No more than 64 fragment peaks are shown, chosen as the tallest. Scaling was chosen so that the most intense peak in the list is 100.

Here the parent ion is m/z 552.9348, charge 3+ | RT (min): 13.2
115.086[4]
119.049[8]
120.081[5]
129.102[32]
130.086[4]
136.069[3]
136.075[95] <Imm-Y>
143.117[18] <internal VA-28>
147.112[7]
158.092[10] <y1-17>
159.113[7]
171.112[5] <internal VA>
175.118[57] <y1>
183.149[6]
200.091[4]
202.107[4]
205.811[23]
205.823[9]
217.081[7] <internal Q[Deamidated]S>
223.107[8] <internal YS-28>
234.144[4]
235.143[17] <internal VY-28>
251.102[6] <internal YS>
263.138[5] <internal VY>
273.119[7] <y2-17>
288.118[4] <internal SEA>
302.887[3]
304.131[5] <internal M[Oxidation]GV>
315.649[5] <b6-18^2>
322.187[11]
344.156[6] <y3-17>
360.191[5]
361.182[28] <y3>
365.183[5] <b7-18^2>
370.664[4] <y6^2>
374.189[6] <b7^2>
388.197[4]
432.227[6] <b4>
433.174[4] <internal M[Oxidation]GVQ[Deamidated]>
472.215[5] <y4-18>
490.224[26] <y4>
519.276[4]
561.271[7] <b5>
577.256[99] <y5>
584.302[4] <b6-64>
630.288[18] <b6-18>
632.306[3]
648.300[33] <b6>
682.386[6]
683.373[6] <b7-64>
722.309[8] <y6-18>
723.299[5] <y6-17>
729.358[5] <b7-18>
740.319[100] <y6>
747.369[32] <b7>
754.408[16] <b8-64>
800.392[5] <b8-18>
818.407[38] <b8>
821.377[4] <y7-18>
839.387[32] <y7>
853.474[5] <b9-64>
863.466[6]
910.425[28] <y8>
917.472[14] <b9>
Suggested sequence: KM[Oxidation]GVQ[Deamidated]SVAVYSEADR - very high
Intensity explained: 83%
Backbone bonds with an ion: 10 of 14
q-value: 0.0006
From protein: Methylcrotonoyl-CoA carboxylase subunit alpha, mitochondrial (Mccc1, Q99MR8)
Protein positions: 66-80
Species: Mus musculus
Observed mass: 1655.783 Da

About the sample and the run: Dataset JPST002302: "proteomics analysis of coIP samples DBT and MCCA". This sample is of Mus musculus origin. Sample conditions: treatment: anti-MCCA antibody pull-down. The proteins underwent trypsin digestion. The fragmentation method was HCD, and the measurements were made on Q Exactive.